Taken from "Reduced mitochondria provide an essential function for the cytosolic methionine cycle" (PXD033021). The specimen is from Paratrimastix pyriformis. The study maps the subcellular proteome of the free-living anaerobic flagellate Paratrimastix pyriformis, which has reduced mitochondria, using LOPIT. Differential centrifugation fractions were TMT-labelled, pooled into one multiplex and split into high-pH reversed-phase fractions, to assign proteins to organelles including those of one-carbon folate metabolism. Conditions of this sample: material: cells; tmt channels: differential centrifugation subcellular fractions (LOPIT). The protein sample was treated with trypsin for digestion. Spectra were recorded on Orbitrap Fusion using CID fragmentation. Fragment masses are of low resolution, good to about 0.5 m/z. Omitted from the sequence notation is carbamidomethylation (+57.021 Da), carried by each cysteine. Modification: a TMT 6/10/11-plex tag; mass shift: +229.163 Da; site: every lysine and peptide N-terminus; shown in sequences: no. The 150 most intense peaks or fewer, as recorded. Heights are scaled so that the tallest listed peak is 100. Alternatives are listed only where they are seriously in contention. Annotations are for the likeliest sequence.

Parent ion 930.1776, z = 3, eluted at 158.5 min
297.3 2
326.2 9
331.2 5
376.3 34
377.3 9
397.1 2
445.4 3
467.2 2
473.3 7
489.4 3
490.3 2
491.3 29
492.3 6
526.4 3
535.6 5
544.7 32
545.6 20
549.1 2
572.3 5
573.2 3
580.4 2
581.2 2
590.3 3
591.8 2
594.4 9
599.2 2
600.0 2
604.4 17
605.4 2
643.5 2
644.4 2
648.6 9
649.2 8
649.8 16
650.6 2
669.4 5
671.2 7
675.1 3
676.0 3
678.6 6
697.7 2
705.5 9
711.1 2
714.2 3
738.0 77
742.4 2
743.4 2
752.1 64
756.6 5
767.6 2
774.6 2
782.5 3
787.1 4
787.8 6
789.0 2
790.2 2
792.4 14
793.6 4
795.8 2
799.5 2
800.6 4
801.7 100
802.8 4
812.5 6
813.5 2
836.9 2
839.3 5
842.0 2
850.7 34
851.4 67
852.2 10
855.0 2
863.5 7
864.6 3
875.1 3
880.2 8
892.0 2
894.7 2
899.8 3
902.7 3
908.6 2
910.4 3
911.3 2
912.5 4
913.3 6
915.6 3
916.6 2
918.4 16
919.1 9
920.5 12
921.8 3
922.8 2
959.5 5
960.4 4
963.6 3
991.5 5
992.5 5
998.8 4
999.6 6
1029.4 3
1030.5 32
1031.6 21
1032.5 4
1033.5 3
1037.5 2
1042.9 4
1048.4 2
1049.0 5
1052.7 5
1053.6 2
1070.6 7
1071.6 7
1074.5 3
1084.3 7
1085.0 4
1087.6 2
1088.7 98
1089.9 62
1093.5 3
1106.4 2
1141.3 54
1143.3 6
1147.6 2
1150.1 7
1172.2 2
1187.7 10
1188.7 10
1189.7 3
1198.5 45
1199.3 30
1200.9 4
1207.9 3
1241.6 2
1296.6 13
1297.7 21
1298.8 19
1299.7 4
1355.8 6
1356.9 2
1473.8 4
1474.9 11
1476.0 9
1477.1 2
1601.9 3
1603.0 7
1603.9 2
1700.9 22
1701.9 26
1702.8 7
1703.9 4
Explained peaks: {"376.3": "y1", "491.3": "y2", "604.4": "y3", "705.5": "y4", "792.4": "y5", "863.5": "y6", "920.5": "y7", "991.5": "y8", "1088.7": "y9", "544.7": "y9++", "1187.7": "y10", "594.4": "y10++", "880.2": "y15++", "915.6": "y16++", "331.2": "b1", "812.5": "b6", "959.5": "b7", "1030.5": "b8", "1355.8": "b11", "752.1": "b12++", "1601.9": "b13", "801.7": "b13++", "1700.9": "b14", "851.4": "b14++", "473.3": "y2-H2O", "1070.6": "y9-H2O", "377.3": "y1 13C", "492.3": "y2 13C", "605.4": "y3 13C", "793.6": "y5 13C", "813.5": "b6 13C", "864.6": "y6 13C", "960.4": "b7 13C", "1031.6": "b8 13C", "1089.9": "y9 13C", "1188.7": "y10 13C", "1356.9": "b11 13C", "1701.9": "b14 13C"}
Candidate sequences: {"TPPADTFAPLDFVVPAGASTLDK": 0.99}
Formula: C123[13C]8H204N26[15N]2O38
Monoisotopic mass: 2787.5100 Da
Mass error: +0.3 ppm
Cleavages seen: 16 of 22
Protein: ADPribosylglycohydrolase superfamily protein (PAPYR_3666, A0ABQ8UP89)
Taxon: Paratrimastix pyriformis
Residues the ladder does not order: P2-T6, P9-D11